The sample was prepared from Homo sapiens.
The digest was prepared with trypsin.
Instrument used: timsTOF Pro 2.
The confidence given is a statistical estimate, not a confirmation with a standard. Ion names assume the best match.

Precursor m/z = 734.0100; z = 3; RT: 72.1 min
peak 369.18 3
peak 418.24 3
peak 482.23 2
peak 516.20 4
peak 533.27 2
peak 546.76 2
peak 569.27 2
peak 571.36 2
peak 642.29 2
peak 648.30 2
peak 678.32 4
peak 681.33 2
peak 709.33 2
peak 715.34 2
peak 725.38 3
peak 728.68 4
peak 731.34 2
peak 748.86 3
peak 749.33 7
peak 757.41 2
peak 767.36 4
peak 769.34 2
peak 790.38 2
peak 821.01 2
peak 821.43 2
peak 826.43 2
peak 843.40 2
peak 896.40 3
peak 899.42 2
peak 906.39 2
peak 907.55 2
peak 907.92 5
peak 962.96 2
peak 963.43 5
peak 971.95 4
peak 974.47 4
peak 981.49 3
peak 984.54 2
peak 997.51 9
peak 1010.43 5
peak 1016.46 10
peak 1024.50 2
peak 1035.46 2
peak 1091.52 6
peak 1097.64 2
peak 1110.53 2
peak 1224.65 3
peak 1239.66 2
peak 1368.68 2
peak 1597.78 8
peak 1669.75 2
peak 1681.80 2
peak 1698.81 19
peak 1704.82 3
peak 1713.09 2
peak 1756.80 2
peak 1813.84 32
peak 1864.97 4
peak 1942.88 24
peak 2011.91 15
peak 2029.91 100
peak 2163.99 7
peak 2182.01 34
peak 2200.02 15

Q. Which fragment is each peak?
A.
418.24: y4
533.27: y5
767.36: y7
896.40: y8
1024.50: y9
748.86: y13++
1597.78: y14
1698.81: y15
1813.84: y16
1942.88: y17
971.95: y17++
648.30: y17+++
2029.91: y18
790.38: y14-H2O++
1681.80: y15-NH3
963.43: y17-NH3++
2011.91: y18-H2O
2200.02: precursor

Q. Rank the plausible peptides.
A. GLSEDTTEETLKESFDGSVR
Est. probability: 0.99